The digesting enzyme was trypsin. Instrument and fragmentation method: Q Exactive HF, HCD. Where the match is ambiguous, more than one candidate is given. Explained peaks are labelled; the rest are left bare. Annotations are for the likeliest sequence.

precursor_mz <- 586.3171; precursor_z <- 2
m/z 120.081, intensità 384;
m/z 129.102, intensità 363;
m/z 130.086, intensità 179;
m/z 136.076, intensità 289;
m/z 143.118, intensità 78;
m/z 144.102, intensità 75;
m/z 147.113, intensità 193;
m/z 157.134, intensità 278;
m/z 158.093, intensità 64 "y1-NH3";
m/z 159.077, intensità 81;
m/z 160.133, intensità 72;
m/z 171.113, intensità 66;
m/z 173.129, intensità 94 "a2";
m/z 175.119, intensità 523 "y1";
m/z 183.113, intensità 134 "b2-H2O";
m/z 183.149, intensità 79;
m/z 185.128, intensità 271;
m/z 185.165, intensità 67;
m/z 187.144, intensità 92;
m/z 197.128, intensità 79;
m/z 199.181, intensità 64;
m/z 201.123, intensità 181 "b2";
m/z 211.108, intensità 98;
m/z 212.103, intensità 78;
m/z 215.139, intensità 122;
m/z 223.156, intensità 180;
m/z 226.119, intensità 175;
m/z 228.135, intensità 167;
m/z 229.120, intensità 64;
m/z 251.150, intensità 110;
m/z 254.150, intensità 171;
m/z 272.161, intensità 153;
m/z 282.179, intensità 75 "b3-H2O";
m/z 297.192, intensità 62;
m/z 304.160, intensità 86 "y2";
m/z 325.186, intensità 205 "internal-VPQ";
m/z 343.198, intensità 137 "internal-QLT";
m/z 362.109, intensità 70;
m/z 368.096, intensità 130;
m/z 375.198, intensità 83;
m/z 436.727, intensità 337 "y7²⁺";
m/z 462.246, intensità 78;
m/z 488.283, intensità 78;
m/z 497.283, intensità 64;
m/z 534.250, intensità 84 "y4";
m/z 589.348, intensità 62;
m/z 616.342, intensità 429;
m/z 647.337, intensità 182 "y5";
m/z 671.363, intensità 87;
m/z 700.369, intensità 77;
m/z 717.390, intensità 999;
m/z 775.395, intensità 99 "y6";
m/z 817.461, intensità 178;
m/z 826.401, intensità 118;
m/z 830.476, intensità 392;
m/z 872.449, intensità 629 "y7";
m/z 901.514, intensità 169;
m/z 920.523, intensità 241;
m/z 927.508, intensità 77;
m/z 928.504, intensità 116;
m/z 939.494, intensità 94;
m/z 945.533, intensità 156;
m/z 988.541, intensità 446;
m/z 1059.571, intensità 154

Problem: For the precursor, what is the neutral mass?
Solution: By the relation M = (m/z − 1.00728) × 2, M is 1170.620 Da.

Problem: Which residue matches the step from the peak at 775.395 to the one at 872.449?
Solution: Here the gap is 97.054, a match for proline (P) with its residue mass of 97.053.

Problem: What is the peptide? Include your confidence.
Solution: {"ISVPQLTEER": "99%"}

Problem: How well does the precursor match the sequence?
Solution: m/z calculated: 586.3195. Resulting error: -4.1 ppm.

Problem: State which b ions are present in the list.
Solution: b2.

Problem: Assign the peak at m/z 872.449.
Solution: m/z 872.449 is y7: the last 7 residues (PQLTEER), charge 1+.